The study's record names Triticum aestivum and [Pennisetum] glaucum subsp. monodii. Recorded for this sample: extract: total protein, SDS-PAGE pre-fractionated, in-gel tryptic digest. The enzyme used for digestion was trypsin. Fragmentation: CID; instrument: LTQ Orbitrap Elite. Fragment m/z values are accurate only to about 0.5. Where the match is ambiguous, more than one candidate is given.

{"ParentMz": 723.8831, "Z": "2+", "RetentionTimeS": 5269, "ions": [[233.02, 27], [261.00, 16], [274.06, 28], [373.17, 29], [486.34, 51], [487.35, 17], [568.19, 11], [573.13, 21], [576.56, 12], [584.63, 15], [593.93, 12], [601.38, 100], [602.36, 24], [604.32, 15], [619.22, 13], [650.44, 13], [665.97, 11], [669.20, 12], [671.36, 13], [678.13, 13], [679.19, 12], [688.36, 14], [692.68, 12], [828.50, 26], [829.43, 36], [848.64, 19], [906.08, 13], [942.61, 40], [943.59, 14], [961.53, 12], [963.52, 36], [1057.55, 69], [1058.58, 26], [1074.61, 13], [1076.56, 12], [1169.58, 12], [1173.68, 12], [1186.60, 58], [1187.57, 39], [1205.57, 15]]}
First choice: FLEDNNLDLVVR (0.99)
Monoisotopic mass: 1445.7514 Da
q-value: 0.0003
Precursor neutral mass: 1445.752 Da
Fragment assignments: 601.38 -> y5, 1057.55 -> y9, 1186.60 -> y10, 486.34 -> y4, 942.61 -> y8, 1187.57 -> y10 isotope, 373.17 -> y3, 274.06 -> y2, 233.02 -> a2, 828.50 -> y7, 1058.58 -> y9 isotope, 602.36 -> y5 isotope, 487.35 -> y4 isotope, 943.59 -> y8 isotope, 619.22 -> b5, 1074.61 -> b9, 650.44 -> y11++, 961.53 -> b8, 593.93 -> y10++, 1173.68 -> b10, 1169.58 -> y10-NH3